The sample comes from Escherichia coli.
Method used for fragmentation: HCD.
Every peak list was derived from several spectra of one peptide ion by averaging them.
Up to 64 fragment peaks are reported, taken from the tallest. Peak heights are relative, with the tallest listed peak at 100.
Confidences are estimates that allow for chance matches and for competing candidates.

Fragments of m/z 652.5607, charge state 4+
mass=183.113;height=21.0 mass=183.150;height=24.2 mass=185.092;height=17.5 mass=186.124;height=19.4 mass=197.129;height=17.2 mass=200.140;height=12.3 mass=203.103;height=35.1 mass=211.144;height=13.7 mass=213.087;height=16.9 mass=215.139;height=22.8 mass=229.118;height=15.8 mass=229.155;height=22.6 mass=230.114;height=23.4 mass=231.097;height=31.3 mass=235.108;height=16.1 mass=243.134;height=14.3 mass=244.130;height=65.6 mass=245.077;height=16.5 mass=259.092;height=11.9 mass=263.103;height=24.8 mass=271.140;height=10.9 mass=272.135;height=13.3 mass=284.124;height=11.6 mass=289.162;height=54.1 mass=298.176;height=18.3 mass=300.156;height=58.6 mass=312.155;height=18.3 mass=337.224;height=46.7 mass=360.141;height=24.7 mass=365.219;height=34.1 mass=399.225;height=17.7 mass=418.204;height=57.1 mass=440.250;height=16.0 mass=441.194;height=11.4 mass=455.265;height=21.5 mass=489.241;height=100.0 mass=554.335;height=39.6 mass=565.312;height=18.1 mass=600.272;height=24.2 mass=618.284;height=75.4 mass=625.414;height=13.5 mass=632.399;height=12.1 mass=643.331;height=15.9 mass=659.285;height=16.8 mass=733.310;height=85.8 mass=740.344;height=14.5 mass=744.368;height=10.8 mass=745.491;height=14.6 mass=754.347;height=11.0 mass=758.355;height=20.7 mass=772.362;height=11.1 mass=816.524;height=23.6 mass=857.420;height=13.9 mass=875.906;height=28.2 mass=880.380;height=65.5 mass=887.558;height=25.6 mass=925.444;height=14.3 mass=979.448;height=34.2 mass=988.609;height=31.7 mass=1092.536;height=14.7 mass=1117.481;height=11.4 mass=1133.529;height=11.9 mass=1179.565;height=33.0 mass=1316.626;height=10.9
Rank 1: GLEVTEEVFESAHSIVFDEAENR
Posterior probability: 99%
Could also be: -
Modifications: none | Formula: C113H171N29O42 | Monoisotopic mass: 2606.2136 Da | Matched intensity: 59% | Order not fixed by the main ion series: G1-E3, T5-E7, F9-E10, S11-A12, N22-R23
Assigned peaks: 489.241 (y4) | 733.310 (y6) | 618.284 (y5) | 880.380 (y7) | 300.156 (b3) | 418.204 (y3) | 289.162 (y2) | 203.103 (internal TE-28) | 979.448 (y8) | 1179.565 (y10) | 231.097 (internal TE) | 875.906 (y15^2) | 263.103 (internal FD) | 360.141 (internal TEE) | 600.272 (y5-18) | 215.139 (internal LE-28) | 758.355 (b7) | 399.225 (b4) | 213.087 (internal TE-18) | 245.077 (internal DE) | 235.108 (internal FD-28) | 229.118 (internal EV) | 1092.536 (y9) | 740.344 (b7-18) | 925.444 (y16^2) | 243.134 (internal LE) | 857.420 (b8) | 272.135 (y2-17) | 1133.529 (b10) | 259.092 (internal EE) | 1316.626 (y11)